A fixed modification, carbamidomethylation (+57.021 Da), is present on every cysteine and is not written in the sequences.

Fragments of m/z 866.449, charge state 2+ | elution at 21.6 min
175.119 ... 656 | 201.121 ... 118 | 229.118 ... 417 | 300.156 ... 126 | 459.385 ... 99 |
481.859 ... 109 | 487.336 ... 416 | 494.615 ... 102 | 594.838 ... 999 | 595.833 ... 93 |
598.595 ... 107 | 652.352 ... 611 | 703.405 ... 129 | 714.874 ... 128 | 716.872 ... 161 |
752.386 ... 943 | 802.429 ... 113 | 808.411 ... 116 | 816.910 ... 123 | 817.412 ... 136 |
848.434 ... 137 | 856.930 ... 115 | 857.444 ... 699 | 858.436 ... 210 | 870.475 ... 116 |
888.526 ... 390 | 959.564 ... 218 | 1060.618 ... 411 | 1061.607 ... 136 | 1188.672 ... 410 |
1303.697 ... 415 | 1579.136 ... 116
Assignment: VEAEN(deam)GATAGKTDLAKR, 0.99
Modified residues: deamidation on N5
Elemental formula: C71H122N22O28
Backbone bonds with an ion: 11 of 16
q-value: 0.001
Observed mass: 1730.883 Da
Order not fixed by the main ion series: G6-A7, G10-K11, T12-D13, L14-K16
Fragment annotation: 175.119 = y1, 201.121 = a2, 229.118 = b2, 300.156 = b3, 487.336 = y4, 594.838 = y12²⁺, 652.352 = y13²⁺, 703.405 = y6, 716.872 = y14²⁺, 752.386 = y15²⁺, 816.910 = y16²⁺, 817.412 = y16²⁺+i, 857.444 = precursor-H2O²⁺, 888.526 = y8, 959.564 = y9, 1060.618 = y10, 1188.672 = y12, 1303.697 = y13

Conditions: Digestion: trypsin.